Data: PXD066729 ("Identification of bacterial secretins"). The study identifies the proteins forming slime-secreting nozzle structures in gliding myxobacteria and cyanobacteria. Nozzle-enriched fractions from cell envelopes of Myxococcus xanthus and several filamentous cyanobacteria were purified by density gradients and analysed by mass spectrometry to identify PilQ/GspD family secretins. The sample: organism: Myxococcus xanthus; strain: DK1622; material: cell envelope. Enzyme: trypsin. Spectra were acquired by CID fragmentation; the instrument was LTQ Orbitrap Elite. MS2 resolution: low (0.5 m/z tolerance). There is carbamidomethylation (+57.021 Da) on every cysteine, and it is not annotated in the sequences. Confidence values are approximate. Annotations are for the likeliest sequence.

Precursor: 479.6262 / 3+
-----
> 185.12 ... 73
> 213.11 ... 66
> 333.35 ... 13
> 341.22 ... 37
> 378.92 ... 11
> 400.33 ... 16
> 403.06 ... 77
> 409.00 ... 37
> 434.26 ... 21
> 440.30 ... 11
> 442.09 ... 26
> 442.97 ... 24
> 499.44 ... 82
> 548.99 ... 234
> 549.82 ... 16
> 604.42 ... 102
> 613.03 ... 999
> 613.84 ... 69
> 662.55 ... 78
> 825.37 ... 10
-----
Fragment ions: 400.33: y(3), 499.44: y(8)++, 548.99: y(9)++, 613.03: y(10)++, 409.00: y(10)+++, 662.55: y(11)++, 442.09: y(11)+++, 213.11: b(2), 440.30: b(4), 185.12: a(2)
Candidate: IVQVIQQLDKPR (prob. 0.99)
PTMs: none
Chemical formula: C64H113N19O18
Theoretical neutral mass: 1435.8511 Da
Precursor mass error: +3.9 ppm
Share of listed intensity explained: 81%
Cleavages seen: 5 of 11
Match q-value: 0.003
Protein: General secretion pathway protein D (gspD, Q1D9E0)
Position in protein: 420-431
Measured neutral mass: 1435.857 Da
Order not fixed by the main ion series: I5-D9, K10-R12